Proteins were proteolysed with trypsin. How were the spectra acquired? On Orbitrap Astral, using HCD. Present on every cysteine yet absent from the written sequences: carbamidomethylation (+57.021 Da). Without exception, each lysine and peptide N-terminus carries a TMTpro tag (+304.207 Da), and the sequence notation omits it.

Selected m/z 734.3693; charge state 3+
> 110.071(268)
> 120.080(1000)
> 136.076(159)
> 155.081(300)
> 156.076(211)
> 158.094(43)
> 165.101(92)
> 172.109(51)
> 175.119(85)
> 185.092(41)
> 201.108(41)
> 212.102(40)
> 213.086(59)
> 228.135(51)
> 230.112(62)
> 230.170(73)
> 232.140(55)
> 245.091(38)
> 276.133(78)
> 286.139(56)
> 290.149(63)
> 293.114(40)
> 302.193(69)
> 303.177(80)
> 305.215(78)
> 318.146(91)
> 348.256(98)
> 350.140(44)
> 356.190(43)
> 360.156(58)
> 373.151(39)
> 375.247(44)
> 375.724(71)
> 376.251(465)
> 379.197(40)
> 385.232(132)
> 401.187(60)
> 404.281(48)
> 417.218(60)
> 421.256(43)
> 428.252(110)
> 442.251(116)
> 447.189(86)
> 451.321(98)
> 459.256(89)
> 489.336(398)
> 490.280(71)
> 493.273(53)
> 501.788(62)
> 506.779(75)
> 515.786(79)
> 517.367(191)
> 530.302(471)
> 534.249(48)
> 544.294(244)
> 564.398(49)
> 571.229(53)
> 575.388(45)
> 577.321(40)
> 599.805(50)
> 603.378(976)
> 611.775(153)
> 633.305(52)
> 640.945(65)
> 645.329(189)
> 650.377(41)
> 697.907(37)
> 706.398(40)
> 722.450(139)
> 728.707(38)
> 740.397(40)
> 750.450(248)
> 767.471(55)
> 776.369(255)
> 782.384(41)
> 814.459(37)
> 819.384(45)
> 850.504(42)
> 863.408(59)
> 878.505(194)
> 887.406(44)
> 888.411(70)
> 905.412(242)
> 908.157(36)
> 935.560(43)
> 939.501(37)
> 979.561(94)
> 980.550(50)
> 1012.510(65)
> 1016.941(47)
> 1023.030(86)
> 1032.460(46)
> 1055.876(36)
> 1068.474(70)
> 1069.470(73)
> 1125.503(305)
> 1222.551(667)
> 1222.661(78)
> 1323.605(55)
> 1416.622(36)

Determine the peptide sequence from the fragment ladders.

At charge 3+, a precursor m/z of 734.3693 gives a neutral mass of 2200.086 Da.

Beginning at water plus a proton (19.018), read the y ions from the C-terminus:
y1 175.119: +156.101 = R
y2 232.140: +57.021 = G
y3 303.177: +71.037 = A
y4 417.218: +114.041 = N
y5 530.302: +113.084 = L/I
y6 645.329: +115.027 = D
y7 776.369: +131.040 = M
y8 905.412: +129.043 = E
y9 1068.474: +163.062 = Y
y10 1125.503: +57.029 = G
y11 1222.551: +97.048 = P
y12 1323.605: +101.054 = T
Remaining mass between the last y ion and MH+: 877.49 = a gap that this step does not resolve

b series | from N-terminus | start H+ (1.007):
b1 376.251: +375.244 = A with the terminal +304.21
b2 489.336: +113.085 = L/I
b3 603.378: +114.042 = N
b4 750.450: +147.072 = F
b5 878.505: +128.055 = Q
b6 979.561: +101.056 = T

The assignment is ALNFQTPGYEMDLNAGR, and calculation gives its mass as 2200.091 Da. The mass differences alone cannot distinguish L from I.

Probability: 0.99
Assigned peaks: {"immonium F": 120.080, "immonium Y": 136.076, "PG internal": 155.081, "y1-17": 158.094, "y1": 175.119, "QT-18 internal": 212.102, "LN internal": 228.135, "QT internal": 230.112, "y2": 232.140, "FQ internal": 276.133, "YE internal": 293.114, "y3": 303.177, "tag ion": 305.215, "PGY internal": 318.146, "a1": 348.256, "LNAG internal": 356.190, "MDL internal": 360.156, "b1": 376.251, "y4": 417.218, "PGYE internal": 447.189, "b2": 489.336, "y5": 530.302, "a3": 575.388, "b3": 603.378, "y11^2+": 611.775, "y6": 645.329, "a4": 722.450, "b4": 750.450, "y7": 776.369, "a5": 850.504, "b5": 878.505, "y8-18": 887.406, "y8": 905.412, "b6": 979.561, "y9": 1068.474, "y9 isotope": 1069.470, "y10": 1125.503, "y11": 1222.551, "y12": 1323.605}